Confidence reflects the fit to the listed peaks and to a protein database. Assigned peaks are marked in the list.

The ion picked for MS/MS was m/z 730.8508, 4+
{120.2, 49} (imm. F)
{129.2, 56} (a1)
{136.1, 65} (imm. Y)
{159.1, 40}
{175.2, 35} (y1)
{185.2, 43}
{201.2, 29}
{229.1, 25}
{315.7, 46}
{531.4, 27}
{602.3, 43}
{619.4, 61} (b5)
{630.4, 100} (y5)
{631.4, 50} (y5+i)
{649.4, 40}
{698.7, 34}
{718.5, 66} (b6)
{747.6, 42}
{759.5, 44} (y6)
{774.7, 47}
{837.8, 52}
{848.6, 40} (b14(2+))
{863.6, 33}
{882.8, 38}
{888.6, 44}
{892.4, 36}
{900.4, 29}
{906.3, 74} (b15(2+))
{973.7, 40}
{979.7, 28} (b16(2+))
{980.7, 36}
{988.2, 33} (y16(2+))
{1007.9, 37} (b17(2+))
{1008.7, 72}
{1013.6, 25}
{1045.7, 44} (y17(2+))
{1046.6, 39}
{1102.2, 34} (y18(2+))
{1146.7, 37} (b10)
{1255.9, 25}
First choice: RVTYVVLDEADRMFDM[Oxidation]GFEPQVMR
Conf.: 0.85
Could also be: RVTYVVLDEADRM[Oxidation]FDMGFEPQVMR 0.10
Too few site-determining ions to place the modification firmly.
Error: +0.8 ppm
Matched intensity: 49%
Backbone bonds with an ion: 12 of 23
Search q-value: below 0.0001
From protein: Probable ATP-dependent RNA helicase DDX46 (Ddx46, Q569Z5)
Taxon: Mus musculus
Measured neutral mass: 2919.374 Da
Residues the ladder does not order: R1-V5, E9-A10, D11-F14, P20-M23

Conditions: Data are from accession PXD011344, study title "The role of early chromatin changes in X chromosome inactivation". The sample under study is from Mus musculus. The protease used was trypsin. The spectra come from Orbitrap Fusion, and fragmentation was by HCD. Expect fragment mass errors of up to 0.5 m/z.